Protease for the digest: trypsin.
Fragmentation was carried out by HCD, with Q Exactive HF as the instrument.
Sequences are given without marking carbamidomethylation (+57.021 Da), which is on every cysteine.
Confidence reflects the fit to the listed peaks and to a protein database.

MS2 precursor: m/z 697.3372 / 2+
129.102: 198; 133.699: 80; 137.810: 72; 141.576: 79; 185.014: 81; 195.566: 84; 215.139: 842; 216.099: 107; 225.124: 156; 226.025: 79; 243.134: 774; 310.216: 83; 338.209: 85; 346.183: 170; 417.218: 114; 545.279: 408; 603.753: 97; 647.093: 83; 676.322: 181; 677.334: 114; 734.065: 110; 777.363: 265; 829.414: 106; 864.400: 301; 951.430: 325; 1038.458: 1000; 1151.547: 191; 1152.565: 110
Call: ELISSSTMGAAGNR
Est. probability: 99%
Other contenders: none found
Formula: C55H96N18O22S
Theoretical neutral mass: 1392.6667 Da
Matched intensity: 76%
Backbone bonds with an ion: 9 of 13
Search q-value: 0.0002
Observed mass: 1392.660 Da
Peptide ends: one end was not made by the enzyme
Residues whose order the peaks leave open: E1-L2, G9-A10, G12-R14
Labelled peaks: 1038.458: y11 | 215.139: a2 | 243.134: b2 | 545.279: y6 | 951.430: y10 | 864.400: y9 | 777.363: y8 | 1151.547: y12 | 676.322: y7 | 346.183: y3 | 225.124: b2-H2O | 417.218: y4 | 338.209: b3-H2O